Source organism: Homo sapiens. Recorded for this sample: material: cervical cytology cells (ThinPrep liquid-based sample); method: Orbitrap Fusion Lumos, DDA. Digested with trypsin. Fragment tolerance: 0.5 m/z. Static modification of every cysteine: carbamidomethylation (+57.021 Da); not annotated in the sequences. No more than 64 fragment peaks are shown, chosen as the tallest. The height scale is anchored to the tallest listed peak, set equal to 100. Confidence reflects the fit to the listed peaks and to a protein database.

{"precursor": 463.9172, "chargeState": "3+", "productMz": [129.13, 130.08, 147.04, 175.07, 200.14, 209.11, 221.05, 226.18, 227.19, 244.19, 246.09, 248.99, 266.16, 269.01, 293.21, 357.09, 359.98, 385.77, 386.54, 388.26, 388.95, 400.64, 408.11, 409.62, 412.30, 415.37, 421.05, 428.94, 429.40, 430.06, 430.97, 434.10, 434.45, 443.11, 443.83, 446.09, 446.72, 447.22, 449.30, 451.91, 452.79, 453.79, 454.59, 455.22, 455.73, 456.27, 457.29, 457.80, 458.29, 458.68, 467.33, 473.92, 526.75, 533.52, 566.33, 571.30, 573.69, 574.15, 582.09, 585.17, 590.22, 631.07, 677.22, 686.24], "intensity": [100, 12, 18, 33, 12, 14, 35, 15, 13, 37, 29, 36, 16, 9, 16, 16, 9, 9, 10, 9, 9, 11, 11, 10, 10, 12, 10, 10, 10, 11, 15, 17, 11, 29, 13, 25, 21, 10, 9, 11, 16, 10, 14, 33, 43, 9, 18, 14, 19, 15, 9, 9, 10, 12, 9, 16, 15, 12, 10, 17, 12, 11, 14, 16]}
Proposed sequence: [Gln->pyro-Glu]-QHAHKQSFAKPK
Reliability: confident
Mods: cyclisation to pyroglutamate on the N-terminus
Error: -1.1 ppm
Cleavages seen: 8 of 11
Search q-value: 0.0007
From protein: Twinfilin-1 (TWF1, Q12792)
Organism: Homo sapiens
Precursor neutral mass: 1388.730 Da
Labelled peaks:
ion	m/z
y1-H2O	129.13
y2	244.19
b2	248.99
a2	221.05
y4	443.11
y1	147.04
b5	585.17
b6++	357.09
y10++	571.30
b5++	293.21
b10++	573.69
y6	677.22
y5	590.22
b7++	400.64
y8++	467.33